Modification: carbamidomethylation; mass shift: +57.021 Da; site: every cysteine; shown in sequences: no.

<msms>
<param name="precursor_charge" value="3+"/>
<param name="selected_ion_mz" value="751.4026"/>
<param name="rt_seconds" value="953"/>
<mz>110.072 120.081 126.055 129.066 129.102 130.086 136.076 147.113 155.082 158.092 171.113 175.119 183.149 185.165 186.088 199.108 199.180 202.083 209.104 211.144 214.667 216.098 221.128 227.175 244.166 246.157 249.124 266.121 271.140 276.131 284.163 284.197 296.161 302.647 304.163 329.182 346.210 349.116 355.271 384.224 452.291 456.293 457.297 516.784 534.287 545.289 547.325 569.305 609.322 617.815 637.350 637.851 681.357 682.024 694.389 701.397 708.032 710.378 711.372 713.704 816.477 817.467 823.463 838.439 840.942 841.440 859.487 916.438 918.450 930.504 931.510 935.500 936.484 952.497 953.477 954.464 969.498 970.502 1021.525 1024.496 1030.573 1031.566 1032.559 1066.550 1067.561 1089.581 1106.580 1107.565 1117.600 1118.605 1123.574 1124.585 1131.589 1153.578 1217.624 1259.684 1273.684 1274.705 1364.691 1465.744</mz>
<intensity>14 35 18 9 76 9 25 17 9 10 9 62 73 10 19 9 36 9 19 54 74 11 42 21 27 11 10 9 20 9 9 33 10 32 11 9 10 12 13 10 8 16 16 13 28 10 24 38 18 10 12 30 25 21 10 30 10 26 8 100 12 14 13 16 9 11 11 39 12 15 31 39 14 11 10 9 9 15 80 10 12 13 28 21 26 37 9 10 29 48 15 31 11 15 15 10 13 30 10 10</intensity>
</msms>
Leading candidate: IPPTYSKTFQGPPHGIQVER - very high, 99%
Mods: none
Chemical formula: C103H158N28O29
Explained intensity: 35%
Cleavages seen: 13 of 19
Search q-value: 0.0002
Observed mass: 2251.186 Da
Order taken from the database: P3-Y5, S6-K7, G15-V18
Peak labels: 110.072 -> immonium H | 120.081 -> immonium F | 136.076 -> immonium Y | 158.092 -> y1-NH3 | 175.119 -> y1 | 183.149 -> a2 | 211.144 -> b2 | 296.161 -> int(PPT) | 304.163 -> y2 | 516.784 -> y9(2+) | 545.289 -> y10(2+) | 609.322 -> y11(2+) | 681.357 -> y18(3+) | 701.397 -> y6 | 713.704 -> y19(3+) | 838.439 -> y7 | 840.942 -> y15(2+) | 841.440 -> y15(2+)+i | 935.500 -> y8 | 1021.525 -> y18(2+) | 1032.559 -> y9 | 1089.581 -> y10 | 1217.624 -> y11 | 1364.691 -> y12 | 1465.744 -> y13

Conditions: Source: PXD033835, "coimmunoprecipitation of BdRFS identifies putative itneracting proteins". The sample originates from Brachypodium distachyon. Recorded for this sample: material: leaf; health: healthy; extract: co-immunoprecipitation eluate, in-gel trypsin digest. For digestion, trypsin was used. MS instrument: Q Exactive HF | fragmentation: HCD.